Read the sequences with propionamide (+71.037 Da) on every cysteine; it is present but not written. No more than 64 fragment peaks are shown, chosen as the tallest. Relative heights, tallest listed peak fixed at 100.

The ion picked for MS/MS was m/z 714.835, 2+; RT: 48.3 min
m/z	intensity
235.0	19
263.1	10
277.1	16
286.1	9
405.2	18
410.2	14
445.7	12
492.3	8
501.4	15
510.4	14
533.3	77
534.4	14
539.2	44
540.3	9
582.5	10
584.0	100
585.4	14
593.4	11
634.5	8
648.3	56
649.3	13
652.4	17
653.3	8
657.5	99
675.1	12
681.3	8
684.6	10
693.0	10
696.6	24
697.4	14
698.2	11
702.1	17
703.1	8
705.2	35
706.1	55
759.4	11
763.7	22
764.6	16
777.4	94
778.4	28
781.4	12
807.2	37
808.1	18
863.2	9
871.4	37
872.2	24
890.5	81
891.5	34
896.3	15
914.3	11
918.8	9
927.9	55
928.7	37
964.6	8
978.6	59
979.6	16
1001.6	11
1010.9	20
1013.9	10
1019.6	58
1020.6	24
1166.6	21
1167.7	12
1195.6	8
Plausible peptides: {"DFFEIEDKTER": "firm"}
Modified residues: none | Monoisotopic mass: 1427.6569 Da | Explained intensity: 59% | Precursor neutral mass: 1427.655 Da
Assigned peaks: 405.2 y3; 533.3 y4; 648.3 y5; 777.4 y6; 890.5 y7; 1019.6 y8; 510.4 y8++; 1166.6 y9; 584.0 y9++; 657.5 y10++; 263.1 b2; 410.2 b3; 539.2 b4; 652.4 b5; 781.4 b6; 896.3 b7; 759.4 y6-H2O; 1001.6 y8-H2O; 706.1 precursor-H2O++; 534.4 y4 isotope; 540.3 b4 isotope; 649.3 y5 isotope; 653.3 b5 isotope; 778.4 y6 isotope; 891.5 y7 isotope; 1020.6 y8 isotope; 1167.7 y9 isotope

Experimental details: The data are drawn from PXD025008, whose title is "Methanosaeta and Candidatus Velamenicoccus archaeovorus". Sample details: run type: fraction series; organism: Methanosaeta and Candidatus Velamenicoccus archaeovorus (enrichment culture); material: cells; medium: methanogenic medium with limonene as carbon source; fraction: gel slice 10. Protease for the digest: trypsin. How were the spectra acquired? On LTQ Orbitrap Velos, using CID. Fragments were measured at unit resolution, so match them within 0.5 m/z.